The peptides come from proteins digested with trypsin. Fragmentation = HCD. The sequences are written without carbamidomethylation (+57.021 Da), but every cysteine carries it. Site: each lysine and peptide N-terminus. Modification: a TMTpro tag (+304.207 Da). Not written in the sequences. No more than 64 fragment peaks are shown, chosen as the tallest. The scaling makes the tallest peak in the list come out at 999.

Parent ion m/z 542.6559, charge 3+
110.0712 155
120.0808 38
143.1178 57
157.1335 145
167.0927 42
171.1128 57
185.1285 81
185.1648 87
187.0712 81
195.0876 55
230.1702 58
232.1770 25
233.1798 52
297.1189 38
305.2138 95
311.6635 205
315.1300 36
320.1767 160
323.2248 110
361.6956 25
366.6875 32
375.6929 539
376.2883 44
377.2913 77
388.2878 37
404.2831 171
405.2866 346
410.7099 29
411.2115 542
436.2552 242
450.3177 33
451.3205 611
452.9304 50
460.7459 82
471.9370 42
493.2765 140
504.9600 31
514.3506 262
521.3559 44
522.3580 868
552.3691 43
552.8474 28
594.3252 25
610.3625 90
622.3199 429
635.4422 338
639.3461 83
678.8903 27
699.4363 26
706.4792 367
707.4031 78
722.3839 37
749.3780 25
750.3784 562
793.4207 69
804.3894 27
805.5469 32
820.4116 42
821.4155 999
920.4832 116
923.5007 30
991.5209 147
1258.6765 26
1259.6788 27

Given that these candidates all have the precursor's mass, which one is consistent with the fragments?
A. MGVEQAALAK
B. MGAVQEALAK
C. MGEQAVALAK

Best fit: C
b and y ions that find a matching peak: 8 for A, 8 for B and 12 for C.

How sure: confident
Annotation: 451.3205 is y1, 522.3580 is y2, 635.4422 is y3, 706.4792 is y4, 805.5469 is y5, 436.2552 is b1, 493.2765 is b2, 622.3199 is b3, 750.3784 is b4, 821.4155 is b5, 920.4832 is b6, 991.5209 is b7, 804.3894 is b5-NH3, 594.3252 is a3, 722.3839 is a4, 793.4207 is a5, 143.1178 is int(AV-CO), 157.1335 is int(AL-CO), 171.1128 is int(AV), 185.1285 is int(AL), 187.0712 is int(GE), 297.1189 is int(GEQ-H2O), 315.1300 is int(GEQ), 305.2138 is intact tag